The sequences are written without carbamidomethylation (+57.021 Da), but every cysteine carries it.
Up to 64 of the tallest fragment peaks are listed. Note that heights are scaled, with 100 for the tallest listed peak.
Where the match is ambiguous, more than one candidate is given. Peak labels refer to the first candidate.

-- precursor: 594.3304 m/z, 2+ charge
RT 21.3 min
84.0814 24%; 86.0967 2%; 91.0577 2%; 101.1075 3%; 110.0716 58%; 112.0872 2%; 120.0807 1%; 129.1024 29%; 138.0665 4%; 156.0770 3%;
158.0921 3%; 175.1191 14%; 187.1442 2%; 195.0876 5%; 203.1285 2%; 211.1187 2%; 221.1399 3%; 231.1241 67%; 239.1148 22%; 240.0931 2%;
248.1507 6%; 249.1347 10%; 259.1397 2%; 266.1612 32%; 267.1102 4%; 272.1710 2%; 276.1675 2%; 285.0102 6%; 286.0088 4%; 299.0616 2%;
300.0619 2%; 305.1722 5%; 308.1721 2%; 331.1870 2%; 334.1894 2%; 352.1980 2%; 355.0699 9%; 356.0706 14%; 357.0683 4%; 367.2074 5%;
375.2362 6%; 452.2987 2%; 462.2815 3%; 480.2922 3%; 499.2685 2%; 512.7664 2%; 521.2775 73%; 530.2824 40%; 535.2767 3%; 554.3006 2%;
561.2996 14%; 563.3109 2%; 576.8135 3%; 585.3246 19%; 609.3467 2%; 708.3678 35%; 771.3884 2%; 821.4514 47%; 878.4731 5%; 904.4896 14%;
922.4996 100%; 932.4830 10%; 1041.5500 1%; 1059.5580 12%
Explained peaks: 175.1191 = y1+, 276.1675 = y2+, 375.2362 = y3+, 561.2996 = y5+, 708.3678 = y6+, 821.4514 = y7+, 922.4996 = y8+, 1059.5580 = y9+, 530.2824 = y9++, 266.1612 = b2+, 367.2074 = b3+, 480.2922 = b4+, 158.0921 = y1-NH3+, 259.1397 = y2-NH3+, 904.4896 = y8-H2O+, 1041.5500 = y9-H2O+, 521.2775 = y9-H2O++, 248.1507 = b2-H2O+, 249.1347 = b2-NH3+, 462.2815 = b4-H2O+, 609.3467 = b5-H2O+, 101.1075 = a1+, 452.2987 = a4+, 585.3246 = precursor-H2O++, 211.1187 = internal-HT-CO, 239.1148 = internal-HT, 334.1894 = internal-HTI-H2O, 352.1980 = internal-HTI, 499.2685 = internal-HTIF, 84.0814 = immonium K-NH3, 86.0967 = immonium L/I, 110.0716 = immonium H, 112.0872 = immonium R-NH3, 120.0807 = immonium F
Sequence: KHTIFGEVTR
Reliability: very high
PTMs: none
Calculated monoisotopic mass: 1186.6459 Da
Error: +0.3 ppm
Explained intensity: 74%
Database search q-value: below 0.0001
Protein: Peptidyl-prolyl cis-trans isomerase (fkpA, Q0RB00)

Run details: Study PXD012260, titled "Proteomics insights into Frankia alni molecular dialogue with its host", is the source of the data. The sample was sourced from Frankia alni ACN14a. Conditions of this sample: strain: ACN14a. Cleaved with trypsin. The peptides were measured on Q Exactive.